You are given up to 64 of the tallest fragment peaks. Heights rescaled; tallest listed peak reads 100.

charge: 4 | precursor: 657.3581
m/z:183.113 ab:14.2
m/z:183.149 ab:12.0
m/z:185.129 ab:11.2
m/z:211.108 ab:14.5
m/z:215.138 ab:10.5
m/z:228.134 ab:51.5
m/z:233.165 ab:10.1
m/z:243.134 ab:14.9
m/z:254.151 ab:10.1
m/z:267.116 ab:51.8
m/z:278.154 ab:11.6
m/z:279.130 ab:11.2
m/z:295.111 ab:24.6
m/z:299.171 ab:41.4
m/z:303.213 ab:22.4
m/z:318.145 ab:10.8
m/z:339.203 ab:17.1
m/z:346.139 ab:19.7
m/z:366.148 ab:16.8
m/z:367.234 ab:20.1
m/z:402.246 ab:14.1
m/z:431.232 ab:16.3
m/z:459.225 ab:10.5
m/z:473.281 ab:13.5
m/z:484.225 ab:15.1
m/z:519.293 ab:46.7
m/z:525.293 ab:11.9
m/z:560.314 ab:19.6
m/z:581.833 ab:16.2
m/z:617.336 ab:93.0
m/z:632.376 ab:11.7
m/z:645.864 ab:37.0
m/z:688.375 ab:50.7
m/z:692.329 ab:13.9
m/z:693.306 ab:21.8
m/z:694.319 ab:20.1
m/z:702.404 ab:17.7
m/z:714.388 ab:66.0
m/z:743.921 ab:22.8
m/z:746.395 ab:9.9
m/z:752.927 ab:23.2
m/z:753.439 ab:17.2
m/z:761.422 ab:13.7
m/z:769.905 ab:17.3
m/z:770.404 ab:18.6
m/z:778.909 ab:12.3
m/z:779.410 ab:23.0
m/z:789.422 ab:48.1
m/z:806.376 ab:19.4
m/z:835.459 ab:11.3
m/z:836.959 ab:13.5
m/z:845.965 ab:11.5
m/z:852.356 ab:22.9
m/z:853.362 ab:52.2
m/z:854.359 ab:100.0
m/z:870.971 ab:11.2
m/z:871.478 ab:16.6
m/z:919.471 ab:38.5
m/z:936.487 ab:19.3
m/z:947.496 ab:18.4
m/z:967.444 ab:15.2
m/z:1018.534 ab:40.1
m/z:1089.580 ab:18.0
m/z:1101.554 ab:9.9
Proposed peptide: IKLNHSLNELQITWFTAGSALNR
ID confidence: confident
Calculated mass: 2625.4027 Da
Precursor error: +0.2 ppm
Cleavages seen: 12 of 22
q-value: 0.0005
Species: Psylliodes chrysocephalus
Neutral mass: 2625.403 Da
Fragment annotation:
int. ALN: 299.171
y3: 402.246
y4: 473.281
b9++: 525.293
y5: 560.314
b10++: 581.833
y6: 617.336
b11++: 645.864
y7: 688.375
b12++: 702.404
b13-H2O++: 743.921
b13++: 752.927
y8: 789.422
b14-H2O++: 836.959
b14++: 845.965
y9-NH3: 919.471
y9: 936.487

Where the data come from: The sample originates from Psylliodes chrysocephalus. Experimental condition: material: whole body, adult females (pool of 4). Proteins were proteolysed with trypsin. The spectra come from Q Exactive, and fragmentation was by HCD.